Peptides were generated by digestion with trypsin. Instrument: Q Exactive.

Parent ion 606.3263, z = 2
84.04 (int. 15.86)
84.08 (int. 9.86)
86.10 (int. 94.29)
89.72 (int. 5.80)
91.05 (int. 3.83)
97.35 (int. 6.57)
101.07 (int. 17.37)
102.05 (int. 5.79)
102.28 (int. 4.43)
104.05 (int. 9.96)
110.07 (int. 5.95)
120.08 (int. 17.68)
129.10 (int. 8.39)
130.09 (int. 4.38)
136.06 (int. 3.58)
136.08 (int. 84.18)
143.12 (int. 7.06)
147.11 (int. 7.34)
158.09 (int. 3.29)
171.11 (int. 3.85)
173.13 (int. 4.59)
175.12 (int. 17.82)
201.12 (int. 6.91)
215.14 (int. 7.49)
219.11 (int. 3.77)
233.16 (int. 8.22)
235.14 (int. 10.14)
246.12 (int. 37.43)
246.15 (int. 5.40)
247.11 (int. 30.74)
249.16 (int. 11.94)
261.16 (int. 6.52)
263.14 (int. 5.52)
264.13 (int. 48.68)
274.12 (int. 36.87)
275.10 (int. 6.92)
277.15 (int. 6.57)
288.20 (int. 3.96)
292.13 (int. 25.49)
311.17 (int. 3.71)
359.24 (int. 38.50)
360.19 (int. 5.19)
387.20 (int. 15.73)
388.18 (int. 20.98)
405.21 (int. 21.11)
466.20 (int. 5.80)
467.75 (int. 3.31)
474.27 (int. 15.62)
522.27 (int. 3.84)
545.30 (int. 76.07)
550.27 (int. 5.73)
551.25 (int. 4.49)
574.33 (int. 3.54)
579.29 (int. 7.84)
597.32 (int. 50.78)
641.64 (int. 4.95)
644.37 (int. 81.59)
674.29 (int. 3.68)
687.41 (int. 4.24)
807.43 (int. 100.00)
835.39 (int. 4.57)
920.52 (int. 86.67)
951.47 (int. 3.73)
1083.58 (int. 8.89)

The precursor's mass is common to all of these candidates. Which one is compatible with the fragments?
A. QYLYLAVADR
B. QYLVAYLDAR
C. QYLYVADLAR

C; QYLYVADLAR. Matching the b and y ions to the spectrum gives 7 for A, 8 for B and 11 for C.

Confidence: near certain
Assigned peaks: 84.04 is imm Q-NH3, 86.10 is imm L/I, 101.07 is a1, 136.08 is imm Y, 143.12 is VA-CO internal, 158.09 is y1-NH3, 171.11 is VA internal, 175.12 is y1, 235.14 is YV-CO internal, 246.15 is y2, 249.16 is YL-CO internal, 263.14 is YV internal, 264.13 is a2, 274.12 is b2-H2O, 275.10 is b2-NH3, 277.15 is YL internal, 292.13 is b2, 359.24 is y3, 387.20 is b3-H2O, 388.18 is b3-NH3, 405.21 is b3, 474.27 is y4, 545.30 is y5, 550.27 is b4-H2O, 597.32 is precursor-H2O^2, 644.37 is y6, 807.43 is y7, 835.39 is b7-H2O, 920.52 is y8, 1083.58 is y9